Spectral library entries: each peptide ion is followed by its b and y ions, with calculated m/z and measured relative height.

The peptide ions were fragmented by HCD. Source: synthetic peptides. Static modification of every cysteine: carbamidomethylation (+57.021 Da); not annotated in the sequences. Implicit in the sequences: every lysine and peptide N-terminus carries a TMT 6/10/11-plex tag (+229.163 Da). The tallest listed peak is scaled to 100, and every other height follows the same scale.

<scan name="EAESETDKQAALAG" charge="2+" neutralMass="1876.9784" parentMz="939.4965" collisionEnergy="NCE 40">
<peak_mz>147.076 359.213 430.250 559.292 646.325 674.853 724.875 738.883 760.394 774.401 775.367 809.920 866.462 876.415 887.551 901.980 991.442 1002.578 1103.626 1232.668 1448.743</peak_mz>
<intensity>3 100 45 63 25 36 56 99 43 91 35 63 12 13 23 7 79 3 4 3 3</intensity>
<assignment>"y2" "b1" "b2" "b3" "b4" "b8(2+)" "y12(2+)" "b9(2+)" "y13(2+)" "b10(2+)" "b5" "b11(2+)" "b12(2+)" "b6" "y7" "b13(2+)" "b7" "y8" "y9" "y10" "y12"</assignment>
</scan>

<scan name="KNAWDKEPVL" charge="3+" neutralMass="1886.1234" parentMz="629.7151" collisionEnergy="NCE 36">
<peak_mz>132.102 231.170 294.218 328.223 351.239 386.758 479.797 537.311 587.428 715.940 780.461 814.524 828.987 929.551 1073.614 1115.630 1186.667</peak_mz>
<intensity>4 14 13 23 28 47 22 100 4 10 37 36 4 15 10 10 6</intensity>
<assignment>"y1" "y2" "b1(2+)" "y3" "b2(2+)" "b3(2+)" "b4(2+)" "b5(2+)" "b1" "b6(2+)" "b7(2+)" "y5" "b8(2+)" "y6" "b5" "y7" "y8"</assignment>
</scan>

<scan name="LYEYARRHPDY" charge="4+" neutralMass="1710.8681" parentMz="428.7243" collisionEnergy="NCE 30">
<peak_mz>182.081 297.108 343.254 359.846 394.161 394.559 440.245 457.733 472.596 506.318 510.939 539.265 591.335 603.786 635.360 685.318</peak_mz>
<intensity>14 4 100 1 12 4 9 33 3 45 84 70 11 46 10 2</intensity>
<assignment>"y1" "y2" "b1" "y8(3+)" "y3" "b7(3+)" "b8(3+)" "y7(2+)" "b9(3+)" "b2" "b10(3+)" "y8(2+)" "b7(2+)" "y9(2+)" "b3" "y10(2+)"</assignment>
</scan>

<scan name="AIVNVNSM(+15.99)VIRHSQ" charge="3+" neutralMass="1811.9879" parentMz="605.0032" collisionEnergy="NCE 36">
<peak_mz>147.076 234.108 264.138 301.207 370.214 371.167 414.291 443.732 487.248 513.360 527.268 544.269 627.403 640.353 721.921 726.471 739.421 790.451 833.967 840.514 886.456 927.546 973.488 1074.582 1087.531</peak_mz>
<intensity>11 13 1 11 2 9 41 2 4 43 18 1 100 26 7 26 20 3 1 8 5 3 8 2 4</intensity>
<assignment>"y1" "y2" "y4(2+)" "b1" "y6(2+)" "y3" "b2" "y7(2+)" "y8(2+)" "b3" "y4" "y9(2+)" "b4" "y5" "b11(2+)" "b5" "y6" "b12(2+)" "b13(2+)" "b6" "y7" "b7" "y8" "b8" "y9"</assignment>
</scan>